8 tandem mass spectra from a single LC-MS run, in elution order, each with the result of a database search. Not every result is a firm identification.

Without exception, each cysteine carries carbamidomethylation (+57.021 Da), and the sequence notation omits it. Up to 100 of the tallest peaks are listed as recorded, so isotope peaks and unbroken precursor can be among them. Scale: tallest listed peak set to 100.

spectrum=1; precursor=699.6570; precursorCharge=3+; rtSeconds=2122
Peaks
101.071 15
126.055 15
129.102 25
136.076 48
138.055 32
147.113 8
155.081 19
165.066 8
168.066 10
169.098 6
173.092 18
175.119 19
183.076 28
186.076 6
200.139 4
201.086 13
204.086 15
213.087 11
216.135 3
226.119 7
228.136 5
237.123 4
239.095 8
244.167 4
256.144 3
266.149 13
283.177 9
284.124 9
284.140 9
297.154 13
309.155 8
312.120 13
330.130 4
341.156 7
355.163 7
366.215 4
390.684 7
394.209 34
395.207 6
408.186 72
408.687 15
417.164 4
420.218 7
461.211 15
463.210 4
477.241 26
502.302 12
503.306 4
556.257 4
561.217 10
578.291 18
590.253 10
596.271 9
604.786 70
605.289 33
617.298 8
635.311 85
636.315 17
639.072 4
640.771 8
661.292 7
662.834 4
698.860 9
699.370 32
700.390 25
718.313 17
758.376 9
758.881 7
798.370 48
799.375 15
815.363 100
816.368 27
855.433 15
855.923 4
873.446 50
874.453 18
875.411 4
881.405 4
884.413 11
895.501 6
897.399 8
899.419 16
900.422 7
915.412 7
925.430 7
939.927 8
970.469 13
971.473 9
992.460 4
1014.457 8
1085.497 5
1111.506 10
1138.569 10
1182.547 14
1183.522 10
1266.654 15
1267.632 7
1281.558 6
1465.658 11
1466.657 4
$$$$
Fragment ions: 136.08: immonium Y, 173.09: a2+, 175.12: y1+, 183.08: b2-H2O+, 201.09: b2+, 284.12: internal PDA, 309.16: y7-H2O++, 312.12: b3-H2O+, 330.13: b3+, 390.68: y8-H2O++, 417.16: b4+, 420.22: y4+, 477.24: y5+, 578.29: y6+, 617.30: y7-H2O+, 635.31: y7+, 636.32: y7+ iso1, 798.37: y8+, 799.38: y8+ iso1, 875.41: y17-H2O++, 881.41: y9-H2O+, 884.41: y17++, 897.40: b8-H2O+, 899.42: y9+, 900.42: y9+ iso1, 915.41: b8+, 939.93: y18-H2O++, 970.47: y10+, 971.47: y10+ iso1, 992.46: y19++, 1085.50: y11+, 1182.55: y12+, 1281.56: b12-H2O+, 1465.66: y14+, 1466.66: y14+ iso1
Best match: (ac)-ASESSKPWPDATYGTGSASR
Certainty: 0.99
Intensity explained: 35%
Bonds covered: 15 of 19

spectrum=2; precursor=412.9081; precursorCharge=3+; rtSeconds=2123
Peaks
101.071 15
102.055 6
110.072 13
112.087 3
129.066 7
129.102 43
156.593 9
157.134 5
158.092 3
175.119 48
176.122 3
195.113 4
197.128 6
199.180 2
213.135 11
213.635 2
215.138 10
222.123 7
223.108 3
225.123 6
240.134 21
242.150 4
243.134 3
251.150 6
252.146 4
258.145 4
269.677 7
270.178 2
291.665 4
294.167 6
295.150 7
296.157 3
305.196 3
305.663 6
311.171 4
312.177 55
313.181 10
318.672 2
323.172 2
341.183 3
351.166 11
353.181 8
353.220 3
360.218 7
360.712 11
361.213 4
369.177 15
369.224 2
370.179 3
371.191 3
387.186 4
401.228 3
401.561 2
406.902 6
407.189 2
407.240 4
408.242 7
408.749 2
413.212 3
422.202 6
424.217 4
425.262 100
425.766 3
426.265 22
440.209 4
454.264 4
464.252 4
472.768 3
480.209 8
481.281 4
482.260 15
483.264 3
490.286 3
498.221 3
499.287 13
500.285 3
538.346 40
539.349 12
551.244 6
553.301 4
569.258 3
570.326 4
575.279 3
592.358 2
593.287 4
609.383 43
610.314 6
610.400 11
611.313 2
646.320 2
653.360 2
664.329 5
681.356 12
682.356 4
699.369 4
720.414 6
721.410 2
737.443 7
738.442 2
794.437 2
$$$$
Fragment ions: 101.07: immonium Q, 102.06: a1+, 110.07: immonium H, 112.09: immonium R-NH3, 156.59: y2++, 158.09: y1-NH3+, 175.12: y1+, 176.12: y1+ iso1, 213.14: y3++, 213.64: y3++ iso1, 215.14: internal EL-CO, 225.12: internal EL-H2O, 240.13: b2-H2O+, 242.15: internal LQ, 243.13: internal EL, 251.15: internal LH, 258.15: b2+, 269.68: y4++, 270.18: y4++ iso1, 294.17: y2-H2O+, 295.15: y2-NH3+, 305.20: y5++, 305.66: b5-H2O++, 312.18: y2+, 313.18: y2+ iso1, 341.18: b6-H2O++, 353.18: internal ELQ-H2O, 360.71: y6-NH3++, 361.21: y6-NH3++ iso1, 369.18: b3-H2O+, 369.22: y6++, 370.18: b3-H2O+ iso1, 371.19: internal ELQ, 387.19: b3+, 406.90: precursor-H2O+++, 407.24: precursor-H2O+++ iso1, 425.26: y3+, 426.27: y3+ iso1, 454.26: b8-H2O++, 481.28: y8-H2O++, 482.26: b4-H2O+, 483.26: b4-H2O+ iso1, 490.29: y8++, 499.29: internal KELQ, 538.35: y4+, 539.35: y4+ iso1, 592.36: y5-NH3+, 609.38: y5+, 610.31: b5-H2O+, 611.31: b5-H2O+ iso1, 681.36: b6-H2O+, 682.36: b6-H2O+ iso1, 699.37: b6+, 720.41: y6-NH3+, 737.44: y6+, 738.44: y6+ iso1, 794.44: b7-H2O+
Best match: EKELQALLHR
Certainty: 0.99
Intensity explained: 74%
Bonds covered: 8 of 9

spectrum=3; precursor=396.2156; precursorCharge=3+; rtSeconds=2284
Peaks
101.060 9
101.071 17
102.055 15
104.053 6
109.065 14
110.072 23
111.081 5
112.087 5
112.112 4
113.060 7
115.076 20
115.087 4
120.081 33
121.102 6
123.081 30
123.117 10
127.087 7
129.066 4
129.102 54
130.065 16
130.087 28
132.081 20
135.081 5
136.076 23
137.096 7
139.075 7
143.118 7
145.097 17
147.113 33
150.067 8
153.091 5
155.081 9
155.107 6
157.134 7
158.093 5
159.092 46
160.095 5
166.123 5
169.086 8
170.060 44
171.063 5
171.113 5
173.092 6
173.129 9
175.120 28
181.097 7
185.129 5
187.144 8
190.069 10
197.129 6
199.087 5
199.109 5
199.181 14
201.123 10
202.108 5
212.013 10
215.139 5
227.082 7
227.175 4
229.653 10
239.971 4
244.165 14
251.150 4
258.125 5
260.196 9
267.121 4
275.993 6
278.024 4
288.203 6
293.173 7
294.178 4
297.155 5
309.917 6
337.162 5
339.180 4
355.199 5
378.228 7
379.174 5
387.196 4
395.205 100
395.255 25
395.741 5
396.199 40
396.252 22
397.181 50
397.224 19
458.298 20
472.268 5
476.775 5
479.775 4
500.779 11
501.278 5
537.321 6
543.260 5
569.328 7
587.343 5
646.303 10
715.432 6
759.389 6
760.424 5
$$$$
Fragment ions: 102.06: immonium E, 104.05: immonium M, 129.10: y1-H2O+, 130.09: y1-NH3+, 147.11: y1+, 159.09: immonium W, 160.10: immonium W iso1, 229.65: y4++, 260.20: y2+, 458.30: y4+, 472.27: y8++, 500.78: y9++, 501.28: y9++ iso1, 569.33: y5-H2O+, 587.34: y5+, 715.43: y6+
Best match: WGPMKEPTIK
Certainty: 0.99
Intensity explained: 22%
Bonds covered: 7 of 9

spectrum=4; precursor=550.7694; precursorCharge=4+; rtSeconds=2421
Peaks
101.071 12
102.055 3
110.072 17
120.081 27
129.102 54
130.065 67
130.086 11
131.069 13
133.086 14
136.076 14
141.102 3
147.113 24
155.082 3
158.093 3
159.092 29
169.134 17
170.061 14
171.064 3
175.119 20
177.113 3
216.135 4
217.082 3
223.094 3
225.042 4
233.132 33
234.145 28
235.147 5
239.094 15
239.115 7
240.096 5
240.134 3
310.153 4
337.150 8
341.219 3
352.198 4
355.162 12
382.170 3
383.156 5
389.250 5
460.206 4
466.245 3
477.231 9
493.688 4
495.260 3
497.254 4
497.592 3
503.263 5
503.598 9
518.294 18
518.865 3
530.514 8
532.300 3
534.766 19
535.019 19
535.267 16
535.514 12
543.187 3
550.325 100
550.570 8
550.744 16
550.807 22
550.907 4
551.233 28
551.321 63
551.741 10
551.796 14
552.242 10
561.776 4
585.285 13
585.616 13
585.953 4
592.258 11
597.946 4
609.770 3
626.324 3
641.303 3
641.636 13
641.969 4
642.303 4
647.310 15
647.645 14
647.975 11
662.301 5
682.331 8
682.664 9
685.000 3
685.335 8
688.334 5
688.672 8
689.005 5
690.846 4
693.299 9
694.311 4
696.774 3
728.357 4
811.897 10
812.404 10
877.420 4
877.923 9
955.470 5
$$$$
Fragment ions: 102.06: immonium E, 158.09: y1-NH3+, 159.09: immonium W, 175.12: y1+, 216.14: y5+++, 233.13: a2+, 389.25: y3+, 497.25: y8++, 503.26: y12+++, 518.29: y4+, 534.77: precursor-CH4SO++++, 535.02: precursor-CH4SO++++ iso1, 535.27: precursor-CH4SO++++ iso2, 535.51: precursor-CH4SO++++ iso3, 561.78: y9++, 585.29: y14+++, 585.62: y14+++ iso1, 585.95: y14+++ iso2, 647.31: y15+++, 647.65: y15+++ iso1, 647.98: y15+++ iso2, 685.00: y16+++, 811.90: y13++, 812.40: y13++ iso1, 877.42: y14++, 877.92: y14++ iso1
Best match: M(ox)LWMDKEKEESMKETLR
Certainty: 0.55
Lower-ranked matches: MLWM(ox)DKEKEESMKETLR, 0.45

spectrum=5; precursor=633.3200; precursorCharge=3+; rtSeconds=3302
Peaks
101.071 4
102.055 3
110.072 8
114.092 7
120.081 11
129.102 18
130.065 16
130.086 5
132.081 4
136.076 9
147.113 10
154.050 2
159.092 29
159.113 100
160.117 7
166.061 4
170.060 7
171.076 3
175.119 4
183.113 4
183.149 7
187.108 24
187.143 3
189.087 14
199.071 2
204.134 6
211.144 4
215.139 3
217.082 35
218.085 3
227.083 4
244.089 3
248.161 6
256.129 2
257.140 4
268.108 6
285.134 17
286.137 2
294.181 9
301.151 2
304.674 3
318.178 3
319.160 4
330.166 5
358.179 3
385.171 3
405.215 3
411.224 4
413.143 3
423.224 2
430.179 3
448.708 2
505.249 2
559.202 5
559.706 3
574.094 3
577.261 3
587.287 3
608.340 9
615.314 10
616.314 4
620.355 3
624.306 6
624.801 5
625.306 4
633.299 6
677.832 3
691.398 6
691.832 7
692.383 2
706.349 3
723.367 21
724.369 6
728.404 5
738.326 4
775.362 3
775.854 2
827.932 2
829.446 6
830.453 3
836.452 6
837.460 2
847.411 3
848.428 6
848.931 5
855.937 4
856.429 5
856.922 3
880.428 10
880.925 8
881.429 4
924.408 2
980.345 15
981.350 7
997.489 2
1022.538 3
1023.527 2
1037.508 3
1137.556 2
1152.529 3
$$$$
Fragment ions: 101.07: immonium Q, 102.06: immonium E, 120.08: immonium F, 129.10: y1-H2O+, 130.09: y1-NH3+, 136.08: immonium Y, 147.11: y1+, 159.09: immonium W, 248.16: y2+, 411.22: y3+, 615.31: y5+, 616.31: y5+ iso1, 728.40: y6+, 829.45: y7+, 830.45: y7+ iso1, 855.94: y15++, 1152.53: b10-NH3+
Best match: WGPLKDNEQTIGFYTK as its M+1 isotope
Certainty: 0.65
Lower-ranked matches: WGPLKDN(deam)EQTIGFYTK, 0.20; WGPLKDNEQ(deam)TIGFYTK, 0.05

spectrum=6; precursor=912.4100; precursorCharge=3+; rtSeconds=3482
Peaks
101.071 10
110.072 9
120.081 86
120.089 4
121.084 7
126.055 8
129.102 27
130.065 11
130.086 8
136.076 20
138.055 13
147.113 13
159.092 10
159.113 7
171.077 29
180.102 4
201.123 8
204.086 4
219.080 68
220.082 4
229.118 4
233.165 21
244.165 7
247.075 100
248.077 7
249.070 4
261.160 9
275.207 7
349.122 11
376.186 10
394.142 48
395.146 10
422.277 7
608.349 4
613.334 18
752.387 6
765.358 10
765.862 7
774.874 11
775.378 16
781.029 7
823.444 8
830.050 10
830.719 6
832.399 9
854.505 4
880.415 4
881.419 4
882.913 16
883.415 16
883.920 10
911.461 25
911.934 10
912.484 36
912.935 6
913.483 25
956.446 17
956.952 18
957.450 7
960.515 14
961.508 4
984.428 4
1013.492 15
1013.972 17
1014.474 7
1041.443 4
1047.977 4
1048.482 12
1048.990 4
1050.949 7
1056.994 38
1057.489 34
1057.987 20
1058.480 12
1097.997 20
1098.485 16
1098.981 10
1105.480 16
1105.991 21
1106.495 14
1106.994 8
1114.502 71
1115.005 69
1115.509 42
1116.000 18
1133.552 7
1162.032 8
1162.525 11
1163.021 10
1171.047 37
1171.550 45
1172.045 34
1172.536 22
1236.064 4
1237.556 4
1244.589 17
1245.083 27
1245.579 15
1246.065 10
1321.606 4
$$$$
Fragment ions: 110.07: immonium H, 120.08: immonium F, 121.08: immonium F iso1, 129.10: y1-H2O+, 130.09: y1-NH3+, 147.11: y1+, 159.09: immonium W, 201.12: internal LD-CO, 219.08: a2+, 220.08: a2+ iso1, 229.12: internal LD, 233.17: internal FL-CO, 247.08: b2+, 248.08: b2+ iso1, 261.16: internal FL, 275.21: y2+, 376.19: internal FLD, 394.14: b3+, 395.15: b3+ iso1, 422.28: y3+, 608.35: y4+, 774.87: y13++, 775.38: y13++ iso1, 781.03: y20+++, 823.44: y7+, 830.05: y21+++, 832.40: y14++, 882.91: y15++, 883.42: y15++ iso1, 883.92: y15++ iso2, 956.45: y16++, 956.95: y16++ iso1, 957.45: y16++ iso2, 960.52: y8+, 1013.49: y17++, 1047.98: y18-H2O++, 1048.48: y18-NH3++, 1048.99: y18-NH3++ iso1, 1056.99: y18++, 1057.49: y18++ iso1, 1057.99: y18++ iso2, 1105.48: y19-H2O++, 1105.99: y19-H2O++ iso1, 1106.50: y19-H2O++ iso2, 1106.99: y19-H2O++ iso3, 1114.50: y19++, 1115.01: y19++ iso1, 1115.51: y19++ iso2, 1162.03: y20-H2O++, 1162.53: y20-H2O++ iso1, 1163.02: y20-H2O++ iso2, 1171.05: y20++, 1171.55: y20++ iso1, 1172.05: y20++ iso2, 1172.54: y20++ iso3, 1236.06: y21-NH3++, 1244.59: y21++, 1245.08: y21++ iso1, 1245.58: y21++ iso2
Best match: DMFLDSNFTDTESRDHGASWFKK as its M+1 isotope
Certainty: 0.90
Intensity explained: 74%
Bonds covered: 15 of 22

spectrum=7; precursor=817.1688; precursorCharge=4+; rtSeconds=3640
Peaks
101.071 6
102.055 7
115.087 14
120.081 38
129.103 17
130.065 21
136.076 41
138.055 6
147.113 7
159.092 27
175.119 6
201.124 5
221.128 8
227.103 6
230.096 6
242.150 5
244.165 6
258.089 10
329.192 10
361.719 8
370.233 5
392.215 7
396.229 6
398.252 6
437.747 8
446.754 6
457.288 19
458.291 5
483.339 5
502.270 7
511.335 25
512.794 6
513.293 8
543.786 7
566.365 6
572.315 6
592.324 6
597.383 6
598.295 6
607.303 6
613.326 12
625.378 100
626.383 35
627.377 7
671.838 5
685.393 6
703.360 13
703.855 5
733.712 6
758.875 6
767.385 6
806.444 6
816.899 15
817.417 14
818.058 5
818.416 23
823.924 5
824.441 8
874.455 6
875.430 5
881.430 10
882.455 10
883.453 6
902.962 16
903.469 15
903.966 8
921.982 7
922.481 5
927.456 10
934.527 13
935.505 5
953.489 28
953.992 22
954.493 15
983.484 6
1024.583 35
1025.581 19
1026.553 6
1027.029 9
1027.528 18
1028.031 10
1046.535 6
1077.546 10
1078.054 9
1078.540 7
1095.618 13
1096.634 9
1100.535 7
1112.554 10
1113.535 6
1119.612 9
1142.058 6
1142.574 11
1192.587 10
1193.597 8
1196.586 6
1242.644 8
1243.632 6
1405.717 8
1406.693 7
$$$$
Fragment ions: 101.07: immonium Q, 102.06: immonium E, 120.08: immonium F, 136.08: immonium Y, 175.12: y1+, 227.10: internal PE, 230.10: internal PC-CO, 242.15: internal LQ, 258.09: internal PC, 329.19: y3+, 361.72: b7++, 398.25: b4+, 457.29: y4+, 458.29: y4+ iso1, 483.34: a5+, 511.34: b5+, 512.79: y9++, 513.29: y9++ iso1, 572.32: y5+, 597.38: a6+, 598.30: b11-H2O++, 607.30: b11++, 613.33: y11-NH3++, 625.38: b6+, 626.38: b6+ iso1, 671.84: b12-H2O++, 685.39: y6+, 703.36: y12++, 758.88: y13-NH3++, 767.39: y13++, 823.92: y14++, 874.46: y15++, 882.46: b8+, 883.45: b8+ iso1, 902.96: y16++, 903.47: y16++ iso1, 903.97: y16++ iso2, 953.49: y17++, 953.99: y17++ iso1, 954.49: y17++ iso2, 1024.58: y9+, 1025.58: y9+ iso1, 1027.03: y18++, 1027.53: y18++ iso1, 1028.03: y18++ iso2, 1077.55: y19++, 1078.05: y19++ iso1, 1095.62: y10+, 1112.55: b10+, 1142.06: y20++, 1192.59: y21++, 1196.59: b11-NH3+, 1242.64: y11+, 1405.72: y12+
Best match: RLAGINPCTETFTGTLQYM(ox)APEIIDKGPR
Certainty: 0.99
Intensity explained: 64%
Bonds covered: 22 of 28

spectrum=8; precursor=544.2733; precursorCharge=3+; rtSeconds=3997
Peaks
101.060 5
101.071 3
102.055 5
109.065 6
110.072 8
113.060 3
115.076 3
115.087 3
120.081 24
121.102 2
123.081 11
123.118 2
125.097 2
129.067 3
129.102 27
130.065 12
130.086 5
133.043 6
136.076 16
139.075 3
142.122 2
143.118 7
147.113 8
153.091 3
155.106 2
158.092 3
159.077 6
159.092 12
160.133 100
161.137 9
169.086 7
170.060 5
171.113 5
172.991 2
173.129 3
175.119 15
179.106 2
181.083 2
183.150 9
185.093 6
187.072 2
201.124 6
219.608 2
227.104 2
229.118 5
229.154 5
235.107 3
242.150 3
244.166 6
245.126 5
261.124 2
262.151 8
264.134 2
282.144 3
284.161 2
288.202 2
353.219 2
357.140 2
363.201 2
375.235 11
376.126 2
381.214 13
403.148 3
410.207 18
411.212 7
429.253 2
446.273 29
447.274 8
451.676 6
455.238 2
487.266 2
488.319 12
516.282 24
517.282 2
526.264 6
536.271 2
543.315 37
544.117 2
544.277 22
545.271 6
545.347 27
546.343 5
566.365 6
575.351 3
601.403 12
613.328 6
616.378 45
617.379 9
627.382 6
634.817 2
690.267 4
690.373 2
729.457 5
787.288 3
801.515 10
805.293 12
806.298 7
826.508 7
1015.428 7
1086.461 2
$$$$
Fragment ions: 101.07: a2+, 129.07: b2+, 133.04: immonium C(cam), 158.09: y1-NH3+, 159.09: immonium W, 175.12: y1+, 242.15: internal AVA, 245.13: y2-NH3+, 262.15: y2+, 375.24: y3+, 376.13: b4+, 429.25: y4-NH3+, 446.27: y4+, 447.27: y4+ iso1, 616.38: y6+, 617.38: y6+ iso1, 690.27: b6+, 729.46: y7+, 787.29: b7-H2O+, 805.29: b7+, 806.30: b7+ iso1, 826.51: y8+, 1015.43: b9+, 1086.46: b10+
Best match: AGSCWQDPLAVALSR
Certainty: 0.99
Intensity explained: 26%
Bonds covered: 11 of 14

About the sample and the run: Taxonomy: Homo sapiens. The study examines how the apoptosis signal-regulating kinase (ASK1, ASK2, ASK3) signalosome assembles and what its stoichiometry is in human cells under stress from the lipid electrophile 4-hydroxynonenal (HNE). Tagged and endogenous ASK proteins were immunoprecipitated from cells treated with HNE or ethanol vehicle, with control pull-downs and ASK1 siRNA knockdown, then analysed by targeted mass spectrometry with calibration curves. Complexes were also separated by size exclusion chromatography. Sample conditions: tag: FLAG. For digestion, trypsin was used. The data were collected using HCD fragmentation.